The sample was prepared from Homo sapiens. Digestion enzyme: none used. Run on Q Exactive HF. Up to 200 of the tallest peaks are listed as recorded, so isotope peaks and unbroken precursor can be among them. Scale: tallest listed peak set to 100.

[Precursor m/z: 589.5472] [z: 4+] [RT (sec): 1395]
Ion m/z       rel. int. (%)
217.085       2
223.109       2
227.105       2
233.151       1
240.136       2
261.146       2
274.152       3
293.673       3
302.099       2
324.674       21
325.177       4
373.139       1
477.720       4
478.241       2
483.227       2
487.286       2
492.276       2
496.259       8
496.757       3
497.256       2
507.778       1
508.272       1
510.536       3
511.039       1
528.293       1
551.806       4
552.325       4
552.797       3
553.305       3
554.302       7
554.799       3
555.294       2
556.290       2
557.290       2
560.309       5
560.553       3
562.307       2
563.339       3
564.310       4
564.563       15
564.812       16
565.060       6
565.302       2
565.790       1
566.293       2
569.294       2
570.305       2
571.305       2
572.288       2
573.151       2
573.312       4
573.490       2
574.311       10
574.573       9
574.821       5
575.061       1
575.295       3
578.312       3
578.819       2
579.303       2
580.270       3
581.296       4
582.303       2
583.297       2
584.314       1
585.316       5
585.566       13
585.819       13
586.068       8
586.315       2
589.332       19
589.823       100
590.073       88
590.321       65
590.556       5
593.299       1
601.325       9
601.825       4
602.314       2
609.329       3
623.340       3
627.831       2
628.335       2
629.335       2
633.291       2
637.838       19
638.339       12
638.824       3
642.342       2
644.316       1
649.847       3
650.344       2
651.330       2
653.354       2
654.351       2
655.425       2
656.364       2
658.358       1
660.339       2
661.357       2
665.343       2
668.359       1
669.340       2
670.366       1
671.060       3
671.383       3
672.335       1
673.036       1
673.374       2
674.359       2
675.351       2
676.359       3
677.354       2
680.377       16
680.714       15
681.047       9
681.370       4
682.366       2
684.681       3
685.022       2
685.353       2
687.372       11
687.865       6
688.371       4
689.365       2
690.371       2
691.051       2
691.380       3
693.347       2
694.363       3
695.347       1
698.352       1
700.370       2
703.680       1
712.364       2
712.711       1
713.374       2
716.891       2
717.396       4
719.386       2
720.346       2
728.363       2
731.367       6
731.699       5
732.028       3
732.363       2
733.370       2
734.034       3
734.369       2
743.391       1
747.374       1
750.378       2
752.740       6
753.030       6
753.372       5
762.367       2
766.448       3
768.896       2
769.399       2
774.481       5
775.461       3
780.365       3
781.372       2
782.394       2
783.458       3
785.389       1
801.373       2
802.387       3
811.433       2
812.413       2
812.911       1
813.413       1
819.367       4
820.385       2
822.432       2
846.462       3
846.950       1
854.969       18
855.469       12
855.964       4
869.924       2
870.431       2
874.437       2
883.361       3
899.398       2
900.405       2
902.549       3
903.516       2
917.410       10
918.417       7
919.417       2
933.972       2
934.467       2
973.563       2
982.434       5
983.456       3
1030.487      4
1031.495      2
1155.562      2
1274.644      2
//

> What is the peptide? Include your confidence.
VGM(ox)GQKDSYVGDEAQSKRGILT (confident)

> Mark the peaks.
y2: 233.151
y9(2+): 487.286
y10(2+): 551.806
b6-64: 553.305
y11(2+): 609.329
y12-17(2+): 629.335
y12(2+): 637.838
y12(2+)+i: 638.339
y19(3+): 684.681
y19(3+)+i: 685.022
y19(3+)+2i: 685.353
y13(2+): 687.372
y14(2+): 768.896
y14(2+)+i: 769.399
y7: 774.481
y15(2+): 812.413
y15(2+)+i: 812.911
y15(2+)+2i: 813.413
b8: 819.367
y16(2+): 869.924
y16(2+)+i: 870.431
y8: 902.549
y17(2+): 933.972
y17(2+)+i: 934.467
y9: 973.563
b9: 982.434
y12: 1274.644

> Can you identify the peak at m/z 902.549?
For m/z 902.549, the assignment is y8: the last 8 residues (QSKRGILT), charge 1+.

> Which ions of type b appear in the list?
b8 and b9.

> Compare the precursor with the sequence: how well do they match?
The mass error is +2.6 ppm, as the calculated m/z is 589.5457.

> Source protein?
Actin, cytoplasmic 2 (ACTG1, P63261), residues 45 to 66 (shared; other genes: 5).